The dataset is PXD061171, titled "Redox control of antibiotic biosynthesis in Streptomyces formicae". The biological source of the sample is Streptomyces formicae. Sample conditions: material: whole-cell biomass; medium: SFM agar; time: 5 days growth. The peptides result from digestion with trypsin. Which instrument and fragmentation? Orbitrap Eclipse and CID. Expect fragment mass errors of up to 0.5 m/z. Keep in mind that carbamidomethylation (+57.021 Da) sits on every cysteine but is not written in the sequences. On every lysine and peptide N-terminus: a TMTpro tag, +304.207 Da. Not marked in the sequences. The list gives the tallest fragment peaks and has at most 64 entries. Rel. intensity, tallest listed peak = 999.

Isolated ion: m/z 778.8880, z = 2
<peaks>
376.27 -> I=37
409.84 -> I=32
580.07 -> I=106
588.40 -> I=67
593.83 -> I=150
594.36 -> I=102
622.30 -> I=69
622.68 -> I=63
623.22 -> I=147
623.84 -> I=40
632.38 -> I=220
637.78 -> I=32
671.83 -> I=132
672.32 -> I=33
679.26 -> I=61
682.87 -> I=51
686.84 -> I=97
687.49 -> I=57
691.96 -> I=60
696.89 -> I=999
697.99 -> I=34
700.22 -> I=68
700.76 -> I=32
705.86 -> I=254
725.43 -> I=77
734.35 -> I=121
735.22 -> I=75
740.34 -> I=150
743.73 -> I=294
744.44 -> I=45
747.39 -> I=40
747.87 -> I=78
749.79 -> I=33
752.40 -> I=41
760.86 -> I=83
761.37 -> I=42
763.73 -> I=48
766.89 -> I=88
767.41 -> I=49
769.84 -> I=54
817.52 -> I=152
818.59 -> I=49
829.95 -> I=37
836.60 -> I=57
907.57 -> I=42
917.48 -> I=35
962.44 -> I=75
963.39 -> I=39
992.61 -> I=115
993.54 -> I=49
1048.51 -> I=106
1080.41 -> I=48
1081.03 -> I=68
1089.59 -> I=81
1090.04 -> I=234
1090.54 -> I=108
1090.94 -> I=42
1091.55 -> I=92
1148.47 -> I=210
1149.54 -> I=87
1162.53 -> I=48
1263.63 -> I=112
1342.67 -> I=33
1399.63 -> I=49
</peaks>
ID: AVADGVCANTFGA, 90%
PTMs: only the fixed ones
Precursor mass error: -0.7 ppm
Matched intensity: 11%
Bonds covered: 5 of 12
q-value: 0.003
From protein: Flagellar hook-length control protein FliK (KY5_7610, A0A291QM47)
Residues: 117-129
Species: Streptomyces formicae
Order taken from the database: V2-V6, C7-A8, F11-A13
Assignments:
<peaks>
376.27 -> I=37 = b1
409.84 -> I=32 = ?
580.07 -> I=106 = ?
588.40 -> I=67 = ?
593.83 -> I=150 = ?
594.36 -> I=102 = ?
622.30 -> I=69 = ?
622.68 -> I=63 = ?
623.22 -> I=147 = ?
623.84 -> I=40 = ?
632.38 -> I=220 = ?
637.78 -> I=32 = ?
671.83 -> I=132 = ?
672.32 -> I=33 = ?
679.26 -> I=61 = ?
682.87 -> I=51 = ?
686.84 -> I=97 = ?
687.49 -> I=57 = ?
691.96 -> I=60 = ?
696.89 -> I=999 = ?
697.99 -> I=34 = ?
700.22 -> I=68 = ?
700.76 -> I=32 = ?
705.86 -> I=254 = ?
725.43 -> I=77 = ?
734.35 -> I=121 = ?
735.22 -> I=75 = ?
740.34 -> I=150 = y7
743.73 -> I=294 = ?
744.44 -> I=45 = ?
747.39 -> I=40 = ?
747.87 -> I=78 = ?
749.79 -> I=33 = ?
752.40 -> I=41 = ?
760.86 -> I=83 = ?
761.37 -> I=42 = ?
763.73 -> I=48 = ?
766.89 -> I=88 = ?
767.41 -> I=49 = ?
769.84 -> I=54 = parent-H2O^2
817.52 -> I=152 = b6
818.59 -> I=49 = b6 M+1
829.95 -> I=37 = ?
836.60 -> I=57 = ?
907.57 -> I=42 = ?
917.48 -> I=35 = ?
962.44 -> I=75 = ?
963.39 -> I=39 = ?
992.61 -> I=115 = ?
993.54 -> I=49 = ?
1048.51 -> I=106 = b8
1080.41 -> I=48 = ?
1081.03 -> I=68 = ?
1089.59 -> I=81 = ?
1090.04 -> I=234 = ?
1090.54 -> I=108 = ?
1090.94 -> I=42 = ?
1091.55 -> I=92 = ?
1148.47 -> I=210 = ?
1149.54 -> I=87 = ?
1162.53 -> I=48 = b9
1263.63 -> I=112 = b10
1342.67 -> I=33 = ?
1399.63 -> I=49 = ?
</peaks>